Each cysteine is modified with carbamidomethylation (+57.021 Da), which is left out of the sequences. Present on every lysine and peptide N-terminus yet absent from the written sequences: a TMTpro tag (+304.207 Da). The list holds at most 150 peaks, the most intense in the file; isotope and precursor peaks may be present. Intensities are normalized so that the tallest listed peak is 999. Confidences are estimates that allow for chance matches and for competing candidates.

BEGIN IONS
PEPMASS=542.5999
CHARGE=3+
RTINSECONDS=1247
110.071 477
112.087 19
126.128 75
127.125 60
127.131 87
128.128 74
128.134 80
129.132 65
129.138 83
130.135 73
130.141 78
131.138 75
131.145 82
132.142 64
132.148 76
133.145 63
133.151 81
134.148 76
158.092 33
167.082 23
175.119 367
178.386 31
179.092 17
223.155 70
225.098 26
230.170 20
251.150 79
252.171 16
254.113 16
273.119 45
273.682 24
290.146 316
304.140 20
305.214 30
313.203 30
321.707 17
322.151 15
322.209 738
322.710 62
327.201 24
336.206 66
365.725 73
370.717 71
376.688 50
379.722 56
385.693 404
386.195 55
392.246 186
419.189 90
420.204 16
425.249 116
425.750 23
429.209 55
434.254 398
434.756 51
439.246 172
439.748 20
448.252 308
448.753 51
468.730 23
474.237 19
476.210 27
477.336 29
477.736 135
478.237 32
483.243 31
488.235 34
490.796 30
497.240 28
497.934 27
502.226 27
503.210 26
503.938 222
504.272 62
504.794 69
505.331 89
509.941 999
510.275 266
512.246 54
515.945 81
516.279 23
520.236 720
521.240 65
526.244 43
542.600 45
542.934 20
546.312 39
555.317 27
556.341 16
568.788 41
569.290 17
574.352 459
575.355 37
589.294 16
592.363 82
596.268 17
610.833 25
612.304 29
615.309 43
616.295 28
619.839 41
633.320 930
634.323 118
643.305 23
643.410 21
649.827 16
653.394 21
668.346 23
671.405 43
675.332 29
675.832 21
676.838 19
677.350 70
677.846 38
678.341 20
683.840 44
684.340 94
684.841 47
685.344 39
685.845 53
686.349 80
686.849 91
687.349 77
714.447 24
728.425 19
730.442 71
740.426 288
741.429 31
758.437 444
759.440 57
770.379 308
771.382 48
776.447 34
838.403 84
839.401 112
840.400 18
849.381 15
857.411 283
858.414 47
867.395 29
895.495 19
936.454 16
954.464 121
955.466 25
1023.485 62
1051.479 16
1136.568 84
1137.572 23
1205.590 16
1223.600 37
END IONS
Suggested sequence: SLS(ph)PSHLTEDR (high)
Modified residues: phosphorylation on S3 | Elemental formula: C59[13C]7H110N17[15N]2O26P | Calculated monoisotopic mass: 1624.7783 Da | Precursor error: -0.2 ppm | Share of listed intensity explained: 71% | Protein match: Zinc finger CCCH domain-containing protein 13 (Zc3h13, E9Q784) | Position in protein: 951-961 | Protein's organism: Mus musculus | Observed mass: 1624.778 Da | Stretches of unproven order: none
Labelled peaks:
m/z 509.941: prec-H3PO4^3
m/z 633.320: y5
m/z 520.236: y4
m/z 110.071: imm. H
m/z 574.352: b3-H3PO4
m/z 758.437: b5-H3PO4
m/z 385.693: y6^2
m/z 175.119: y1
m/z 290.146: y2
m/z 770.379: y6
m/z 448.252: b6-H3PO4^2
m/z 857.411: y7
m/z 510.275: prec-H3PO4^3 isotope
m/z 392.246: b1
m/z 477.736: y8^2
m/z 954.464: y8
m/z 634.323: y5 isotope
m/z 839.401: y7-H2O
m/z 419.189: y3
m/z 505.331: b2
m/z 127.131: reporter ion
m/z 838.403: b5-H2O
m/z 1136.568: y10-H3PO4
m/z 129.138: reporter ion
m/z 131.145: reporter ion
m/z 133.151: reporter ion
m/z 128.134: reporter ion
m/z 251.150: internal-HL
m/z 130.141: reporter ion
m/z 132.148: reporter ion
m/z 134.148: reporter ion
m/z 126.128: reporter ion
m/z 131.138: reporter ion
m/z 128.128: reporter ion
m/z 130.135: reporter ion
m/z 223.155: internal-HL-CO
m/z 677.350: b10-H3PO4^2
m/z 504.794: b7-H3PO4^2
m/z 129.132: reporter ion
m/z 521.240: y4 isotope
m/z 132.142: reporter ion
m/z 133.145: reporter ion
m/z 1023.485: y9-H3PO4
m/z 127.125: reporter ion
m/z 759.440: b5-H3PO4 isotope
m/z 429.209: y7^2
m/z 386.195: y6^2 isotope
m/z 512.246: y9-H3PO4^2
m/z 448.753: b6-H3PO4^2 isotope
m/z 376.688: y6-H2O^2
m/z 771.382: y6 isotope
m/z 858.414: y7 isotope
m/z 542.600: prec^3
m/z 273.119: y2-NH3
m/z 615.309: y5-H2O
m/z 671.405: b4-H3PO4
m/z 568.788: y10-H3PO4^2
m/z 619.839: b9-H3PO4^2
m/z 677.846: b10-H3PO4^2 isotope
m/z 575.355: b3-H3PO4 isotope
m/z 488.235: b6-H2O^2
m/z 158.092: y1-NH3
m/z 478.237: y8^2 isotope
m/z 305.214: intact tag
m/z 477.336: a2
m/z 616.295: y5-NH3
m/z 497.240: b6^2
m/z 555.317: b8-H3PO4^2
m/z 502.226: y4-H2O
m/z 503.210: y4-NH3
m/z 225.098: internal-SH
m/z 955.466: y8 isotope
m/z 468.730: y8-H2O^2
m/z 1137.572: y10-H3PO4 isotope
m/z 678.341: b10-H3PO4^2 2nd isotope
m/z 542.934: prec^3 isotope
m/z 304.140: internal-PSH-H2O
m/z 895.495: b6-H3PO4
m/z 112.087: imm. R-NH3
m/z 840.400: y7-H2O isotope
m/z 569.290: y10-H3PO4^2 isotope
m/z 936.454: y8-H2O
m/z 420.204: y7-H2O^2
m/z 322.151: internal-PSH

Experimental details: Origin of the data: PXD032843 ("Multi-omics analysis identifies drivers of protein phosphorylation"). The sample under study is from Mus musculus. Recorded for this sample: strain: Collaborative Cross strains (mixed in multiplex); material: kidney; treatment: fasted 6 hours; extract: Fe-NTA phosphopeptide enrichment; multiplexed samples: male and female mice of 58 Collaborative Cross strains plus pooled reference. Digestion was done with trypsin. Peptides were fragmented with HCD.